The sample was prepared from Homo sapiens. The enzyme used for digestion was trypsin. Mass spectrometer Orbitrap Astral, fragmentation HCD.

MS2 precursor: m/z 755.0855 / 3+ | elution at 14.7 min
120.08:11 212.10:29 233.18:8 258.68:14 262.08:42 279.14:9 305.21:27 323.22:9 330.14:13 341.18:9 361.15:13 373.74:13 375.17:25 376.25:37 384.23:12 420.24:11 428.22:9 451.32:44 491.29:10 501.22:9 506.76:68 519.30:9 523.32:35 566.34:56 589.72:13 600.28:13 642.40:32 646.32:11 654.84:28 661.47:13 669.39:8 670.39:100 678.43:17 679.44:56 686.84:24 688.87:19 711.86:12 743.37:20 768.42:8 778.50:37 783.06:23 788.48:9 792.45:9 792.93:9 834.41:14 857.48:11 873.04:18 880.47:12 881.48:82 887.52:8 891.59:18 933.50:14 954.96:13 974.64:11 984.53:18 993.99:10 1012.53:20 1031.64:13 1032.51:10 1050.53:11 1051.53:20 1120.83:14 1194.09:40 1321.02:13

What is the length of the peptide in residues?
The peptide is 14 residues long.

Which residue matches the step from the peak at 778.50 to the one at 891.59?
Taking the difference yields 113.09, in agreement with leucine or isoleucine (L/I), residue mass 113.08.

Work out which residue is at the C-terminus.
K = lysine.

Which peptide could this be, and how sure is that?
(tmtpro)-AFFPNMVNM(ox)IVLDK(tmtpro)
Match confidence: secure
Other contenders: none in contention

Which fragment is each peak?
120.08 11 immonium F
212.10 29 unassigned
233.18 8 unassigned
258.68 14 unassigned
262.08 42 unassigned
279.14 9 unassigned
305.21 27 intact tag
323.22 9 unassigned
330.14 13 unassigned
341.18 9 unassigned
361.15 13 int VNM(ox)
373.74 13 unassigned
375.17 25 int NM(ox)I
376.25 37 b1
384.23 12 unassigned
420.24 11 unassigned
428.22 9 unassigned
451.32 44 y1
491.29 10 unassigned
501.22 9 unassigned
506.76 68 unassigned
519.30 9 unassigned
523.32 35 b2
566.34 56 y2
589.72 13 unassigned
600.28 13 unassigned
642.40 32 a3
646.32 11 unassigned
654.84 28 unassigned
661.47 13 unassigned
669.39 8 unassigned
670.39 100 b3
678.43 17 unassigned
679.44 56 y3
686.84 24 unassigned
688.87 19 unassigned
711.86 12 unassigned
743.37 20 unassigned
768.42 8 unassigned
778.50 37 y4
783.06 23 unassigned
788.48 9 unassigned
792.45 9 unassigned
792.93 9 unassigned
834.41 14 unassigned
857.48 11 unassigned
873.04 18 unassigned
880.47 12 unassigned
881.48 82 b5
887.52 8 unassigned
891.59 18 y5
933.50 14 unassigned
954.96 13 unassigned
974.64 11 unassigned
984.53 18 a6
993.99 10 unassigned
1012.53 20 b6
1031.64 13 unassigned
1032.51 10 unassigned
1050.53 11 unassigned
1051.53 20 unassigned
1120.83 14 unassigned
1194.09 40 unassigned
1321.02 13 unassigned

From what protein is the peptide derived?
Protein-arginine deiminase type-2 (PADI2, Q9Y2J8), residues 583 to 596.